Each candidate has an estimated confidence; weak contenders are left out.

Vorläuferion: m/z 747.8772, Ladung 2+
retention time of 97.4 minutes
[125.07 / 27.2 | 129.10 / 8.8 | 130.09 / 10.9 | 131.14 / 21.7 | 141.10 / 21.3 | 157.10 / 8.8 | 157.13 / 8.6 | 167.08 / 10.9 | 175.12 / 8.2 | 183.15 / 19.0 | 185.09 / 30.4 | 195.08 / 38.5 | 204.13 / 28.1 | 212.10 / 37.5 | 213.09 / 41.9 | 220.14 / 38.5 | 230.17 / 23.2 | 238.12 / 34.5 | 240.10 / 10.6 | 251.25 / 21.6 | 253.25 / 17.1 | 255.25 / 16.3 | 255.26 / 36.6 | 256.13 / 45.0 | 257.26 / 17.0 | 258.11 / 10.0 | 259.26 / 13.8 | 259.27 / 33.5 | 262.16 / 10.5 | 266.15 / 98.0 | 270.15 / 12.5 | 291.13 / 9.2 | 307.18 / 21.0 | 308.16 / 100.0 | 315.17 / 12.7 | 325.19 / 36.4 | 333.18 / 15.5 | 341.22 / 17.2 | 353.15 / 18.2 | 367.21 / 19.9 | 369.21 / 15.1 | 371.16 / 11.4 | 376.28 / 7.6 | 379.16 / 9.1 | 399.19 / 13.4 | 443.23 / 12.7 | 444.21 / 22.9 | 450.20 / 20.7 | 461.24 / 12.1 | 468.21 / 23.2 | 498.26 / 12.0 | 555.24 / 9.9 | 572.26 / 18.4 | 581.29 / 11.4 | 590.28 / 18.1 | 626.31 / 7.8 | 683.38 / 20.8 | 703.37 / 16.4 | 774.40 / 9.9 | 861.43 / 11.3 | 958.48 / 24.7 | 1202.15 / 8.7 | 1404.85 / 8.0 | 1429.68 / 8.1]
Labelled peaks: y2 at 333.18 | y3 at 461.24 | y4 at 590.28 | y5 at 703.37 | y6 at 774.40 | y7 at 861.43 | y8 at 958.48 | b2 at 212.10 | b3 at 325.19 | y1-H2O at 129.10 | y1-NH3 at 130.09 | y2-H2O at 315.17 | y3-H2O at 443.23 | y3-NH3 at 444.21 | y4-H2O at 572.26 | b2-NH3 at 195.08 | b3-H2O at 307.18 | b3-NH3 at 308.16 | int. PSA-H2O at 238.12 | int. PSA at 256.13 | int. PSAI at 369.21 | int. DPSA at 371.16 | int. PDPSA at 468.21 | int. PSAIE at 498.26 | int. PDPSAI at 581.29 | int. PSAIEQ at 626.31
Possible sequences:
  NPLPDPSAIEQE(cam)K	moderate, 70%

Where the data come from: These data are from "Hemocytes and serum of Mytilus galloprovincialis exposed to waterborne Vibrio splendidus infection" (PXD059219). This sample is of Mytilus galloprovincialis origin. Mediterranean mussels were challenged with waterborne Vibrio splendidus for 24 hours and hemolymph proteomes were compared with unchallenged controls. Hemocytes and serum were analysed separately, each as a TMT 10-plex of 5 control and 5 infected pools, fractionated into 8 high-pH fractions. Experimental condition: run type: fraction series; material: hemocytes; tmt mix: 5 control and 5 Vibrio splendidus infected pools; fraction: high pH fraction 1. The digestion used trypsin. Acquisition was done on LTQ Orbitrap Elite.